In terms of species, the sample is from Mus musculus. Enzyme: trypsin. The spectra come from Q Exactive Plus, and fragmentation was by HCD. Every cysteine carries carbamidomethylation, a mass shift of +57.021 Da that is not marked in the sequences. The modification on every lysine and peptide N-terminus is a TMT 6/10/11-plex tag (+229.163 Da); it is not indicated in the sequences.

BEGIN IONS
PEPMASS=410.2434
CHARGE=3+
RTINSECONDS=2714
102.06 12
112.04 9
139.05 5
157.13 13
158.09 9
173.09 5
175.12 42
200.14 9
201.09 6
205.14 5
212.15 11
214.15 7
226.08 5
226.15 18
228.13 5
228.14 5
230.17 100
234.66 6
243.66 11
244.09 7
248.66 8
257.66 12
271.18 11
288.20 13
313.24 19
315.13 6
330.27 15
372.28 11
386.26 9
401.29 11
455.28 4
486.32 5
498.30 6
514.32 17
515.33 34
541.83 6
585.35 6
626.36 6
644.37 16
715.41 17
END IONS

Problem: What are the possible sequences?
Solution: VGQAQDILR
Assignment confidence: 99%

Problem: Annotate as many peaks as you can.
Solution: {"175.12": "y1", "288.20": "y2", "401.29": "y3", "644.37": "y5", "715.41": "y6", "386.26": "b2", "514.32": "b3", "585.35": "b4", "158.09": "y1-NH3", "271.18": "y2-NH3", "498.30": "y4-H2O", "626.36": "y5-H2O", "486.32": "a3", "315.13": "internal AQD", "230.17": "cleaved tag"}

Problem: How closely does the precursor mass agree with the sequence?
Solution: Using the theoretical m/z of 410.2452, one obtains an error of -4.4 ppm.

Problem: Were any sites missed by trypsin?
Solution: It has none.

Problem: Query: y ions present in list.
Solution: y1, y2, y3, y5 and y6.